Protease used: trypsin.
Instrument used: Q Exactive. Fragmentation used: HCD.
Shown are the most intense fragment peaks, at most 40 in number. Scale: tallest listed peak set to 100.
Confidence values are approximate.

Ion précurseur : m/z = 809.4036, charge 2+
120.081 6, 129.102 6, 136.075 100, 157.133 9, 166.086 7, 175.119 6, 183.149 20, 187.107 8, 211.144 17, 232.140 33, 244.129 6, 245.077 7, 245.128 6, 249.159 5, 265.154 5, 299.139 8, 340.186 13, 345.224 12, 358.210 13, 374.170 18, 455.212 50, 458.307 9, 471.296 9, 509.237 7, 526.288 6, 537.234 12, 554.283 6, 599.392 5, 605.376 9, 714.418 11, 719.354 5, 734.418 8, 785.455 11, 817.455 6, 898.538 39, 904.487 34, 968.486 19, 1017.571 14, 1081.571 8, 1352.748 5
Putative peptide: [Gln->pyro-Glu]-QVYYLSM[Oxidation]EFLIGR (0.99)
Formula: C76H112N16O21S
Calculated monoisotopic mass: 1616.7909 Da
Precursor mass error: +1.1 ppm
Explained intensity: 52%
Backbone bonds with an ion: 9 of 12
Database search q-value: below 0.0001
Residues whose order the peaks leave open: Q1-Y3, S6-M7
Peaks accounted for: {"136.075": "imm Y", "904.487": "y8-CH4SO", "232.140": "y2", "968.486": "y8", "374.170": "b3", "1017.571": "y9-CH4SO", "537.234": "b4", "345.224": "y3", "605.376": "y5", "458.307": "y4", "734.418": "y6", "1081.571": "y9", "509.237": "a4", "175.119": "y1", "817.455": "y7-CH4SO", "120.081": "imm F"}